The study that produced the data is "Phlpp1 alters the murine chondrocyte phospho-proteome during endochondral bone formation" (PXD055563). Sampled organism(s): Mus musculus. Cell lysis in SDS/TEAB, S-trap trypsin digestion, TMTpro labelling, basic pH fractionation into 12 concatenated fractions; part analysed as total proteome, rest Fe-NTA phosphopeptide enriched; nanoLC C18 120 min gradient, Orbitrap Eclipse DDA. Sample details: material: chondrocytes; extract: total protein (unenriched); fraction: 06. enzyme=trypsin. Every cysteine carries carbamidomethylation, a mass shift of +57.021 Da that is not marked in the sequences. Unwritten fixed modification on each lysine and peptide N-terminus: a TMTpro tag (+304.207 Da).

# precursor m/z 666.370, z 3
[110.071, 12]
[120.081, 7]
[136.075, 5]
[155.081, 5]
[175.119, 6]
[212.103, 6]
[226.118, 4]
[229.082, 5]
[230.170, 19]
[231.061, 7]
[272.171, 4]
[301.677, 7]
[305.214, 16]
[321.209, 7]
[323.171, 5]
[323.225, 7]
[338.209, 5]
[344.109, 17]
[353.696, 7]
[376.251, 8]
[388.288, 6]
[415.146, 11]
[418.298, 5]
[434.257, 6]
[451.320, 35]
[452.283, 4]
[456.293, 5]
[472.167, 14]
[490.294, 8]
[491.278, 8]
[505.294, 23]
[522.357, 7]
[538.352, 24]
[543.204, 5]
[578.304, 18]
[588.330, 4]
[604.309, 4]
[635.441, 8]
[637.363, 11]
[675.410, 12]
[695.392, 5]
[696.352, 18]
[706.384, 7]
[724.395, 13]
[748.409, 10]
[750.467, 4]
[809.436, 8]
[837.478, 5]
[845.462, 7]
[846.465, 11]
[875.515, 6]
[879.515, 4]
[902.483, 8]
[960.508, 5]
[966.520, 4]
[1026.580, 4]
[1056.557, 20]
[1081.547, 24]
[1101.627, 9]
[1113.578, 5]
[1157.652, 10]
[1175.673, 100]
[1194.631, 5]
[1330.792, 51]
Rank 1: ANFSLEDIQHSK
P(correct): 0.99
Chemical formula: C76[13C]14H143N19[15N]4O27; Monoisotopic mass: 1996.0875 Da; Matched intensity: 27%; Backbone bonds with an ion: 11 of 11; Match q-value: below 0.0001; Protein: 3-keto-steroid reductase/17-beta-hydroxysteroid dehydrogenase 7 (Hsd17b7, O88736); Protein positions: 177-188; Organism: Mus musculus; Neutral mass: 1996.088 Da; Order not shown by the fragments: none
Assignments:
110.071 → imm. H
120.081 → imm. F
305.214 → whole tag
338.209 → y3^2
376.251 → b1
451.320 → y1
490.294 → b2
538.352 → y2
637.363 → b3
675.410 → y3
706.384 → b4-18
724.395 → b4
837.478 → b5
966.520 → b6
1081.547 → b7
1194.631 → b8